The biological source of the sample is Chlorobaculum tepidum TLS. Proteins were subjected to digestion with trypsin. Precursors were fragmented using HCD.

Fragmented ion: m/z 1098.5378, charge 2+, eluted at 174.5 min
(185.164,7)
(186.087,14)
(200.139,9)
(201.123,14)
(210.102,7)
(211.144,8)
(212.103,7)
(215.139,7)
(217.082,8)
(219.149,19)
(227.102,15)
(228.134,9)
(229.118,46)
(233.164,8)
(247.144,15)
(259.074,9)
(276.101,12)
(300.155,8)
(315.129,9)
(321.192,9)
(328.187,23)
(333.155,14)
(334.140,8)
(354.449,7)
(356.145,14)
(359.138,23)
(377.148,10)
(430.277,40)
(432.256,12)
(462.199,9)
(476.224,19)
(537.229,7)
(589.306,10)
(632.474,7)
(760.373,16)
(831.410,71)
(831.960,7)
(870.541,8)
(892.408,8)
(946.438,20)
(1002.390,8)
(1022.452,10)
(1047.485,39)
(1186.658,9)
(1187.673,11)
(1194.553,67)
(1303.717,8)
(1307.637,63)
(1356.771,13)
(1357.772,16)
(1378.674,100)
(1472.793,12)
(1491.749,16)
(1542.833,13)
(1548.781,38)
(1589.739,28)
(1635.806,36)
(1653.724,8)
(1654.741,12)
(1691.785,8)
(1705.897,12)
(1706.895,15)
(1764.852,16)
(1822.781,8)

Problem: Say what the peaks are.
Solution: y3 +WDR 476.224; y4 +I 589.306; y6 +GN 760.373; y7 +A 831.410; y8 +D 946.438; y9 +T 1047.485; y10 +F 1194.553; y11 +L 1307.637; y12 +A 1378.674; y13 +I 1491.749; y14 +G 1548.781; y15 +S 1635.806; y16 +E 1764.852; b2 +VF 247.144; a2 219.149; int GQ 186.087; int NI-CO 200.139; int ES 217.082; int NI 228.134; int GQE 315.129; int FGQ 333.155; int FGQE 462.199

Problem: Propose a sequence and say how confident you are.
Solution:
- VFGQESGIALFTDAGNIWDR | 99%

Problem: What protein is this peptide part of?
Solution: POTRA domain-containing protein (CT1669, Q8KBW3), residues 655 to 674.

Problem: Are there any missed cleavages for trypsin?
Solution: None present.

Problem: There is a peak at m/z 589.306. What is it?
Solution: The identity of the m/z 589.306 peak is y4: the last 4 residues (IWDR), charge 1+.